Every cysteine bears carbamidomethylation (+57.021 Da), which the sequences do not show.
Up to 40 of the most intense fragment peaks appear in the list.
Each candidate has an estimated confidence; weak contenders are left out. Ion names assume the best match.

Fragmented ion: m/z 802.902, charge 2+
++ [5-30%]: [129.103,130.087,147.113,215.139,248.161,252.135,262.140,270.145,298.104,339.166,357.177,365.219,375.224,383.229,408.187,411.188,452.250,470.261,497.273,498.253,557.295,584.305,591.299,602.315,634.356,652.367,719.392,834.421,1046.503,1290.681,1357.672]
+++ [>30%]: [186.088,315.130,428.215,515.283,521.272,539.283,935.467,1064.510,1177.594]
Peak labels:
mz,ion
315.13,b3
1177.59,y10
1064.51,y9
186.09,b2
428.22,b4
935.47,y8
147.11,y1
129.10,y1-H2O
357.18,int. NEL
298.10,b3-NH3
262.14,y2
1290.68,y11
719.39,y6
1046.50,y9-H2O
411.19,b4-NH3
591.30,y5
834.42,y7
130.09,y1-NH3
339.17,int. NEL-H2O
470.26,int. NELL
375.22,y3
Best hit: ANELLETDKTDLDK
ID confidence: 90%
Chemical formula: C67H113N17O28
Theoretical neutral mass: 1603.7941 Da
Intensity explained: 57%
Backbone bonds with an ion: 11 of 13
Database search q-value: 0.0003
Protein: GRIP and coiled-coil domain-containing protein 2-like (LOC116301995, A0A6P8IJG5)
Protein positions: 2136-2149
Precursor neutral mass: 1603.789 Da
Order not fixed by the main ion series: A1-N2, T10-D11

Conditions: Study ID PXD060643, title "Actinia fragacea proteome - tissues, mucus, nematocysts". The sample is from Actinia fragacea. The sample: extract: SDT buffer protein extract, trypsin digest. Enzymatic digestion was performed using trypsin. Instrument and fragmentation method: Q Exactive HF, HCD.